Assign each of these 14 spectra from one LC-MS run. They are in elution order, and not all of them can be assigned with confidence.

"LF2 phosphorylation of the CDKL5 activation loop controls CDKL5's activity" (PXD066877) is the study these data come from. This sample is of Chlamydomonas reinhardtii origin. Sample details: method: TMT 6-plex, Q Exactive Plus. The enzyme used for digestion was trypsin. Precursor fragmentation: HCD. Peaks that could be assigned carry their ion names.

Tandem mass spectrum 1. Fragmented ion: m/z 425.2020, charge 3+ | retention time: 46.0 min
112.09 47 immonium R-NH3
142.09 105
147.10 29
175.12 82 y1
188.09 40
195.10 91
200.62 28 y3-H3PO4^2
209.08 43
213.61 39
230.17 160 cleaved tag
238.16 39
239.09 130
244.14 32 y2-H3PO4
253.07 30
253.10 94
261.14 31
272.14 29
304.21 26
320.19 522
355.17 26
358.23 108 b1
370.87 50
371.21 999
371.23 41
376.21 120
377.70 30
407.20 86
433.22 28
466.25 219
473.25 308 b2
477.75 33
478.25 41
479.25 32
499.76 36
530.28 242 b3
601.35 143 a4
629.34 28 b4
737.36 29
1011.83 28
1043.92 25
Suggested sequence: (+229.16)-QDGVM(+15.99)RS(+79.97)R, probability 0.99

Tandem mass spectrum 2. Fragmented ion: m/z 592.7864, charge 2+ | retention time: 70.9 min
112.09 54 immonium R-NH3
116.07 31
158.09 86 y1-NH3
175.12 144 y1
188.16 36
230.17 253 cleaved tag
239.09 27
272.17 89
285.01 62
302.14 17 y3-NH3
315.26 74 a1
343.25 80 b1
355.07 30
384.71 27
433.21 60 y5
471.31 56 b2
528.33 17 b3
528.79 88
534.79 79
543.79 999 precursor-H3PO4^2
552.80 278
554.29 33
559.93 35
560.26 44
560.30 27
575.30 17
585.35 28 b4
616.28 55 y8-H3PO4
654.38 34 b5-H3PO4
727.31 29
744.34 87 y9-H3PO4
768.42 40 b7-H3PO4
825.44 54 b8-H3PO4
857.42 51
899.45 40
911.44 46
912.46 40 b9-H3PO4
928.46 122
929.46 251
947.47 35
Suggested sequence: (+229.16)-LQGGS(+79.97)GGGSR, probability 0.99

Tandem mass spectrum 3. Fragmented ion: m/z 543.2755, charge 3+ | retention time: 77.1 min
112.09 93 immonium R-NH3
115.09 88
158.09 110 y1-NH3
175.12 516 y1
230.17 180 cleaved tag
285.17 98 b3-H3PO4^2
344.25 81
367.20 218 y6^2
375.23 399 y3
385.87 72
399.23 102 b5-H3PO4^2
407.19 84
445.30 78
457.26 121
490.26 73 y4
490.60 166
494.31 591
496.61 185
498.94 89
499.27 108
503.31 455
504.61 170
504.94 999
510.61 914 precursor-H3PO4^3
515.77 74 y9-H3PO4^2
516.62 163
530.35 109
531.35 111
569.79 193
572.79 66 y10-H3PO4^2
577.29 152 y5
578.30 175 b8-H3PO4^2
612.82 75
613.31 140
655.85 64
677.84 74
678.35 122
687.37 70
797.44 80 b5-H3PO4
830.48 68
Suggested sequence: (+229.16)-RNS(+79.97)LDRSDSIR, probability 0.99

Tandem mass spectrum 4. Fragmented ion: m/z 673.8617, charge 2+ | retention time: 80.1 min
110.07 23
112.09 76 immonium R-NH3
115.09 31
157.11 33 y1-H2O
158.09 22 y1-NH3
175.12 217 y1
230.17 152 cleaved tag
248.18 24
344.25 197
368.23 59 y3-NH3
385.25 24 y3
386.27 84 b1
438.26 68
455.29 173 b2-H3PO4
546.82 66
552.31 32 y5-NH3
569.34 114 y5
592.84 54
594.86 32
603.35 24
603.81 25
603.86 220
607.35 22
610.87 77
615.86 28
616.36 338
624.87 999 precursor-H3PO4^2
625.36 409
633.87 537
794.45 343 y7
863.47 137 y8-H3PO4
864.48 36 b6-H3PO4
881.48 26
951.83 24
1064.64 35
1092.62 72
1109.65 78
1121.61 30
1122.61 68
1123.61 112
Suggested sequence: (+229.16)-RS(+79.97)PQPSPLR, probability 0.99

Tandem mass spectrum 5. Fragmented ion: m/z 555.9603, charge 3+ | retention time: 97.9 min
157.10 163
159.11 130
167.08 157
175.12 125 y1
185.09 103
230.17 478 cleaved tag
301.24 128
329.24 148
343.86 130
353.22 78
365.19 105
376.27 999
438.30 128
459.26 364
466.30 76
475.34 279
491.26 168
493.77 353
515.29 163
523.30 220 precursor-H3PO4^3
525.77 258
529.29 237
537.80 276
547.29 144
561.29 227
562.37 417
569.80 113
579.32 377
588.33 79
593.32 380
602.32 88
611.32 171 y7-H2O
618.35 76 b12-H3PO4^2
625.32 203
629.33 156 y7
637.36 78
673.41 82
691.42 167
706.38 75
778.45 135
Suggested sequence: (+229.16)-AAGSRLAT(+79.97)PAAGASR, probability 0.60

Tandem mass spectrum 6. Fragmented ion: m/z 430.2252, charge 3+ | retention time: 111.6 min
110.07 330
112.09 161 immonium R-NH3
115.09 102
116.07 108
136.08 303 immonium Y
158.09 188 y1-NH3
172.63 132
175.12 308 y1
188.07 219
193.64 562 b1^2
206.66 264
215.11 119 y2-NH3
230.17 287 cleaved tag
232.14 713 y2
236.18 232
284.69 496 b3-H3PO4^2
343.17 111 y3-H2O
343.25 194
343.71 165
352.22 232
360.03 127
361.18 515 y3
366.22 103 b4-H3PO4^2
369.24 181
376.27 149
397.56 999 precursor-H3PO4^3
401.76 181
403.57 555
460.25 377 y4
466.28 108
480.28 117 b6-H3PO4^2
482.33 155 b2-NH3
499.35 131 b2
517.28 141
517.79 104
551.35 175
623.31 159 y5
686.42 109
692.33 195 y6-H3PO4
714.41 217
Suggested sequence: (+229.16)-RIS(+79.97)YVEGR, probability 0.99

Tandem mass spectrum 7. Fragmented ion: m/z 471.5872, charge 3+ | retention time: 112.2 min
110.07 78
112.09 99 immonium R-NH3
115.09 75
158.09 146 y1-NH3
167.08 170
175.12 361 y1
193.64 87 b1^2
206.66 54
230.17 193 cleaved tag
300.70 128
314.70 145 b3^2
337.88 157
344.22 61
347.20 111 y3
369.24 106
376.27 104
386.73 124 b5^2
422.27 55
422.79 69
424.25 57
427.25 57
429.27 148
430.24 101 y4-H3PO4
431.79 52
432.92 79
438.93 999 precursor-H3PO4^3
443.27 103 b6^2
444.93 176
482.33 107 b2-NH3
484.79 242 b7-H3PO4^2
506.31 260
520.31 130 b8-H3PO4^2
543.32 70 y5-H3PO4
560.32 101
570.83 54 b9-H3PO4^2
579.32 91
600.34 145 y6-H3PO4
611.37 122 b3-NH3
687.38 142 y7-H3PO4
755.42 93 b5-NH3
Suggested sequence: (+229.16)-RLESGLT(+79.97)ATR, probability 0.98

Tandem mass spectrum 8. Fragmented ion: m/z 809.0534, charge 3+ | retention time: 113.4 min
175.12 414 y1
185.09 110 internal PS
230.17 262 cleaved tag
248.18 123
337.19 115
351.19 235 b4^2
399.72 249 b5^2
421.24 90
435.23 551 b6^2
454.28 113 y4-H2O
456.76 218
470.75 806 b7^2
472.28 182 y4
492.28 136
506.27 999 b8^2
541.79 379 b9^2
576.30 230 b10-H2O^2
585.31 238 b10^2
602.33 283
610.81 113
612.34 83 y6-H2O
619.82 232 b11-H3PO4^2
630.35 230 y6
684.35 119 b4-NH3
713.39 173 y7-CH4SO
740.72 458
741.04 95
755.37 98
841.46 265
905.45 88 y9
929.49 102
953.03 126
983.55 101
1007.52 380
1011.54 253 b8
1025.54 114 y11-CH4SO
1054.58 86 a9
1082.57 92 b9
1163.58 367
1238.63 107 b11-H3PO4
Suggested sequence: (+229.16)-RGEEPAAAASS(+79.97)PSGAM(+15.99)ASPSLR, probability 0.65 / (+229.16)-RGEEPAAAAS(+79.97)SPSGAM(+15.99)ASPSLR, probability 0.25 / (+229.16)-RGEEPAAAASSPS(+79.97)GAM(+15.99)ASPSLR, probability 0.05
The doubt is over which residue is modified.

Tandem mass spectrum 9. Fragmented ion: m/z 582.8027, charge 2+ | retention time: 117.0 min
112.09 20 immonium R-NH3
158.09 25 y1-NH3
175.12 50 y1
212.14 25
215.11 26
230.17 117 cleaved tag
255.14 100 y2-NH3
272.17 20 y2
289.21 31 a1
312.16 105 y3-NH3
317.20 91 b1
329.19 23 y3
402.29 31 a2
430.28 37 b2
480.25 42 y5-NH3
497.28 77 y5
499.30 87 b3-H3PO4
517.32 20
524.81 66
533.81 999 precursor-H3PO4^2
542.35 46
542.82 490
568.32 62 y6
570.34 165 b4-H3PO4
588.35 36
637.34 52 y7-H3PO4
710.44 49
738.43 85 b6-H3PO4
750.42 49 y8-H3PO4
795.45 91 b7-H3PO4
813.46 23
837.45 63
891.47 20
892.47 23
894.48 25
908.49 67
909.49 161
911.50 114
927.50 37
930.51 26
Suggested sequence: (+229.16)-SIS(+79.97)APAGPR, probability 0.99

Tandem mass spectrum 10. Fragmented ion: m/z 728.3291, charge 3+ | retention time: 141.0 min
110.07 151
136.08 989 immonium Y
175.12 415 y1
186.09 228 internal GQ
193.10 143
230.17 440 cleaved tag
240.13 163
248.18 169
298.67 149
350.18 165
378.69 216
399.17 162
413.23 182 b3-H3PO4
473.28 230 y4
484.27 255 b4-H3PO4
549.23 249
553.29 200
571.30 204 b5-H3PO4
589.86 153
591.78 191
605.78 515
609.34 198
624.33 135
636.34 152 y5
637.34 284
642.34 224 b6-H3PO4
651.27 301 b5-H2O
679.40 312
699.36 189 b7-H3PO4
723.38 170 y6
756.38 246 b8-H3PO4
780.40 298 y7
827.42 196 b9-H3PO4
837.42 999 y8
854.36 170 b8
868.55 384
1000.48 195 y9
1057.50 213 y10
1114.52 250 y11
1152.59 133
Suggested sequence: (+229.16)-GGS(+79.97)ASAGGAGSGGYGGSYGQLR, probability 0.98

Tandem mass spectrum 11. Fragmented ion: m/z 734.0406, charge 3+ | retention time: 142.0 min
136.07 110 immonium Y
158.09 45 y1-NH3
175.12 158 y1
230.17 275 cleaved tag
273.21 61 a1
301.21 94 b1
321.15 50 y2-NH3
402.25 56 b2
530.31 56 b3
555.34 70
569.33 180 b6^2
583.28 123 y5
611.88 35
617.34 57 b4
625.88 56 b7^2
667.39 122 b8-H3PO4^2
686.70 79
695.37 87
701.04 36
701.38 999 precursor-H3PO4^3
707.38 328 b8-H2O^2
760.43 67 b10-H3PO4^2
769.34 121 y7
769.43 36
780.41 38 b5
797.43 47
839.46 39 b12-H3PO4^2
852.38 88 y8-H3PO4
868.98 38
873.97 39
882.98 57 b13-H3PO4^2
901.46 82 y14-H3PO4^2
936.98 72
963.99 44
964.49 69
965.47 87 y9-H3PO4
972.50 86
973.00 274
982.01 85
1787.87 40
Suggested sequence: (+229.16)-ATQSYK(+229.16)LT(+79.97)GETGSYR, probability 0.99

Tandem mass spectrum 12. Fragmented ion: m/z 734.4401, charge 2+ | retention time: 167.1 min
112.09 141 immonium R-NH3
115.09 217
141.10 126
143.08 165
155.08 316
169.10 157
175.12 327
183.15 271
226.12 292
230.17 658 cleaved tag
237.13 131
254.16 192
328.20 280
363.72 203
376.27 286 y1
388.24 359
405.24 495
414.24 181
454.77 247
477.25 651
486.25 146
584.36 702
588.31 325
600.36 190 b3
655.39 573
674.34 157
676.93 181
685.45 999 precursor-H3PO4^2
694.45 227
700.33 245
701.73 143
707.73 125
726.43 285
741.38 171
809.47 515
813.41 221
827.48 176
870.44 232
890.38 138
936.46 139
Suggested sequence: (+229.16)-RVDS(+79.97)VLLK(+229.16), probability 0.50 / (+229.16)-RSRPASAGPIAR, probability 0.15
The fragments do not clearly separate these candidates.

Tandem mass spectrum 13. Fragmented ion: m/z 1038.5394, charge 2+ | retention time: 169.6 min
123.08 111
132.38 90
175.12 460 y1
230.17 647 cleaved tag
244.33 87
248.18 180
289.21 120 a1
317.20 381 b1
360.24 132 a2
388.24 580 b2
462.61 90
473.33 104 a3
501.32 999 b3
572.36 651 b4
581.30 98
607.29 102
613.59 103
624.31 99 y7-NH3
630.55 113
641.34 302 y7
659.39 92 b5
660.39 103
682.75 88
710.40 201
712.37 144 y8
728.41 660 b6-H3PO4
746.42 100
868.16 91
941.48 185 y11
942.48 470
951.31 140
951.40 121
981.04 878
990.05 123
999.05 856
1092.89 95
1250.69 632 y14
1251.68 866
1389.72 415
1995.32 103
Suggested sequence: (+229.16)-SALASS(+79.97)PLVGATAPGSGPAR, probability 0.98

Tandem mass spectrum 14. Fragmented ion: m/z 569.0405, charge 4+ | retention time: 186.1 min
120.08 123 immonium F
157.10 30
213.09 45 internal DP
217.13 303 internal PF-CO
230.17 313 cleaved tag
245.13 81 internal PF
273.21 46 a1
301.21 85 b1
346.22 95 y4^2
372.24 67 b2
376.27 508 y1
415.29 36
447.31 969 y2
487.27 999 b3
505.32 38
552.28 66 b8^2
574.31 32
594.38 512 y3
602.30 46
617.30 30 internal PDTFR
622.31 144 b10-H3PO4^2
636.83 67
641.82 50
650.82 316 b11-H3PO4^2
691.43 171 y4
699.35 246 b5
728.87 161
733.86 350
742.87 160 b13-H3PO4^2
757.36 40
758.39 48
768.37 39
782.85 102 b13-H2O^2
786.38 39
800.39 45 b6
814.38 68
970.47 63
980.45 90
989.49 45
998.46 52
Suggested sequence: (+229.16)-AADPDTFRAS(+79.97)GPSPFAK(+229.16), probability 0.98